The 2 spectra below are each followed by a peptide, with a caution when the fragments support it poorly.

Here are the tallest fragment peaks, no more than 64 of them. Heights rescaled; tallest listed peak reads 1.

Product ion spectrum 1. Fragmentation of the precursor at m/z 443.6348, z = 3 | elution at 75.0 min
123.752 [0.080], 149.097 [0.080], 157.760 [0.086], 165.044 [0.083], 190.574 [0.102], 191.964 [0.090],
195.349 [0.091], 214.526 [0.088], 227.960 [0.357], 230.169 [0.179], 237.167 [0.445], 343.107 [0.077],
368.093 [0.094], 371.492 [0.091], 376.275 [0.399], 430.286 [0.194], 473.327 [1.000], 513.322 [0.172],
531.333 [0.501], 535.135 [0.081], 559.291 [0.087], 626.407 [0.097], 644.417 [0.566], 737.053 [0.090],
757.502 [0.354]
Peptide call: [+229.1629]-SLTLLVPK[+229.1629] - 50% / [+229.1629]-SITLLVPK[+229.1629] - 50%
Explained peaks under the best match:
mz,ion
230.169,tag ion
237.167,y2++
376.275,y1
430.286,b2
473.327,y2
513.322,b3-H2O
531.333,b3
626.407,b4-H2O
644.417,b4
757.502,b5

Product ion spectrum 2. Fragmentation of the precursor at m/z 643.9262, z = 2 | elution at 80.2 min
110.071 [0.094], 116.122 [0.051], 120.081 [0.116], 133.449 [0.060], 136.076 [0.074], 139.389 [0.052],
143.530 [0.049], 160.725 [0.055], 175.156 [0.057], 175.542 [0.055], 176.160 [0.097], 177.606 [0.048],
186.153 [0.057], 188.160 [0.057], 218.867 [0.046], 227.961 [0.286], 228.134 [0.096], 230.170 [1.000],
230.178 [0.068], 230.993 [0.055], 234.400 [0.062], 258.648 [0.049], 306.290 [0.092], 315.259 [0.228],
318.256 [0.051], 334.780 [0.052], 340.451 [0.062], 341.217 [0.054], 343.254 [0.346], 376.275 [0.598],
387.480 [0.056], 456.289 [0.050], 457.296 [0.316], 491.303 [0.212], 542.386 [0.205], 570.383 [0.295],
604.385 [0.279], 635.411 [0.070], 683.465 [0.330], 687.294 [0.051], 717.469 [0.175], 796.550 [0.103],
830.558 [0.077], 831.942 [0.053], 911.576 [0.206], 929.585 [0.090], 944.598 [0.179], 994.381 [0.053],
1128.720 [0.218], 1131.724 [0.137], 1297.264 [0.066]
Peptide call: [+229.1629]-INLIIDK[+229.1629] - 70% / [+229.1629]-INLLLDK[+229.1629] - 30%
Explained peaks under the best match:
mz,ion
228.134,NL internal
230.170,tag ion
315.259,a1
341.217,NLI internal
343.254,b1
376.275,y1
457.296,b2
491.303,y2
542.386,a3
570.383,b3
604.385,y3
635.411,parent-NH3++
683.465,b4
717.469,y4
796.550,b5
830.558,y5
911.576,b6
944.598,y6

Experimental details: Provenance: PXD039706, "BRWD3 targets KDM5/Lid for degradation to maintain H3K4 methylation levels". Sample organism: Drosophila melanogaster. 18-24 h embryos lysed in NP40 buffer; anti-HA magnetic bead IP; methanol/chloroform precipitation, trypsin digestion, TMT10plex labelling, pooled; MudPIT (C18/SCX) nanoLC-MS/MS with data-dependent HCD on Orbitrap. The sample: material: embryos; time: 18-24 h after egg laying; extract: anti-HA immunoprecipitation; mixed conditions: BRWD3-HA IP and Oregon-R control IP, 3 replicates each. Proteins were proteolysed with trypsin. Instrument used: Orbitrap Fusion. Fragmentation used: HCD.